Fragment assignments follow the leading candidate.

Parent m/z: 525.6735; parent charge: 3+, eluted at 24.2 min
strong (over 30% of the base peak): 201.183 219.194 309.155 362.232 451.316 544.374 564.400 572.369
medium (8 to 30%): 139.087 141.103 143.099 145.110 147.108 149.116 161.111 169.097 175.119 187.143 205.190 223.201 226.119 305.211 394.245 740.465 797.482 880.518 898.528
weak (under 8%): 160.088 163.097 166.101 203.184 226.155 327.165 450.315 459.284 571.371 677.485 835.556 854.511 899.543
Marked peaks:
451.316,y1+
564.400,y2+
677.485,y3+
835.556,y5+
362.232,b1+
459.284,b2+
572.369,b3+
740.465,b5+
797.482,b6+
898.528,b7+
880.518,b7-H2O+
544.374,a3+
141.103,PA-CO internal
169.097,PA internal
226.119,PAG internal
327.165,PAGT internal
305.211,whole tag
Proposed peptides: {"(itraq8)-GPLPAGTILK(itraq8)": 0.99}
Formula: C59[13C]14H127N17[15N]2O18
Precursor error: -1.9 ppm
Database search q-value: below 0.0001
Measured neutral mass: 1573.999 Da
Residues the ladder does not order: P4-A5

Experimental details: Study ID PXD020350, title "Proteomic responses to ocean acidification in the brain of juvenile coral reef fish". organism=Acanthochromis polyacanthus. Conditions of this sample: material: whole brain; time: juvenile, 5 weeks old; extract: protein, tryptic peptides, SCX fractionated; mixed channels: control and elevated CO2 (short-term, long-term, inter-generational) for sensitive and tolerant parental phenotypes. Proteins were subjected to digestion with trypsin. Measured on Q Exactive HF.